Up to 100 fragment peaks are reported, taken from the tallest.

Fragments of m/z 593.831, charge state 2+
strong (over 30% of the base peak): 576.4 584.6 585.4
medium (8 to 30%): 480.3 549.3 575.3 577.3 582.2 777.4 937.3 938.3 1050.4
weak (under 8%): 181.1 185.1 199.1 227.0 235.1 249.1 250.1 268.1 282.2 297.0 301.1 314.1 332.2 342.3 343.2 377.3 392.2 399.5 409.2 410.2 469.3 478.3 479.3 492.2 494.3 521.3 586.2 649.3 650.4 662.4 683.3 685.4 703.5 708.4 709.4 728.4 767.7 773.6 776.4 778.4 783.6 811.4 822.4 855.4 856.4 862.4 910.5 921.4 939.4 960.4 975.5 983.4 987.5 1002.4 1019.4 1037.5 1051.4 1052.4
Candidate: K(+8)LC(cam)QGLFFR(+10)
P(correct): 99%
Formula: C42[13C]12H85N9[15N]6O12S | Bond coverage: 7 of 8 | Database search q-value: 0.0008 | Neutral mass: 1185.647 Da
Interpreted peaks:
185.1 → y1
332.2 → y2
410.2 → b3
469.3 → y7++
479.3 → y3
521.3 → b4-NH3
575.3 → y4-NH3
584.6 → parent-H2O++
649.3 → y5
650.4 → y5 13C
708.4 → b6
777.4 → y6
778.4 → y6 13C
855.4 → b7
937.3 → y7
938.3 → y7 13C
1050.4 → y8
1051.4 → y8 13C

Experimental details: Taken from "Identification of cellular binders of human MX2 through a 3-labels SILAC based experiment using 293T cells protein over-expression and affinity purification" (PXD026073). The specimen is from Homo sapiens. The sample: strain: 293T; material: cell lysate; extract: streptavidin affinity purification. Proteins were cut into peptides with trypsin. The data come from LTQ Orbitrap Velos. Expect fragment mass errors of up to 0.5 m/z.